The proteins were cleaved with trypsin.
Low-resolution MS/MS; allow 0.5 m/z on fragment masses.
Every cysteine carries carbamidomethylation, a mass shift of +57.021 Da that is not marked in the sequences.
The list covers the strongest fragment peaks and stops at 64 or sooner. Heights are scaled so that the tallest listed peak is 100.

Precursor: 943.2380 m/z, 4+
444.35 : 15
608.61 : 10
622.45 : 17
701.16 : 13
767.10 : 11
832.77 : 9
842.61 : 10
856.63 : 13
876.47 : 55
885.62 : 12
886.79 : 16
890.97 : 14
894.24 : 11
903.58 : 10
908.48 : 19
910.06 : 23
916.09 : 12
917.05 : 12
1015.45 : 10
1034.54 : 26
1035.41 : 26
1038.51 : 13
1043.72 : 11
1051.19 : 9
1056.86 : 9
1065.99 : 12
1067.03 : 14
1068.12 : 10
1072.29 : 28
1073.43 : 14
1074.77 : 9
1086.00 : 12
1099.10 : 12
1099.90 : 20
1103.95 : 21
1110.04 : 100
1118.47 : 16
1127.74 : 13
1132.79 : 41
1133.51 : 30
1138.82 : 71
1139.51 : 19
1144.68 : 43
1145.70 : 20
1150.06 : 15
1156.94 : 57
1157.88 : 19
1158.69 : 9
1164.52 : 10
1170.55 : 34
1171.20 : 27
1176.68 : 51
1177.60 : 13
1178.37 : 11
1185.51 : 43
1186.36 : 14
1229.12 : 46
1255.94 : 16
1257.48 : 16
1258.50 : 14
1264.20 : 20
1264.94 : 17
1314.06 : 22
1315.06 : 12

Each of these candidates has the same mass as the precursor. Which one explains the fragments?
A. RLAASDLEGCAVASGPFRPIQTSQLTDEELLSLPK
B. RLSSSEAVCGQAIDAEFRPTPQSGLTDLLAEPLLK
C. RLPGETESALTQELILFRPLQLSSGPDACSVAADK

Option: A; peptide: RLAASDLEGCAVASGPFRPIQTSQLTDEELLSLPK. Count the b and y ions that match: 27 for A, 9 for B and 8 for C.

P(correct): 0.99
Annotation: {"y4": 444.35, "b12^2": 622.45, "b8": 856.63, "y24^3 or b25^3": 876.47, "y28^3": 1015.45, "y18^2 or b29^3": 1034.54, "b20^2": 1035.41, "y9": 1043.72, "b21^2 or y19-18^2": 1099.10, "b31^3": 1110.04, "b32^3": 1138.82, "y10": 1144.68, "y10 M+1": 1145.70, "y20^2": 1156.94, "y21^2": 1185.51, "y22^2": 1229.12, "b24^2 or y11": 1257.48, "y23^2": 1264.20, "y24^2 or b25^2": 1314.06}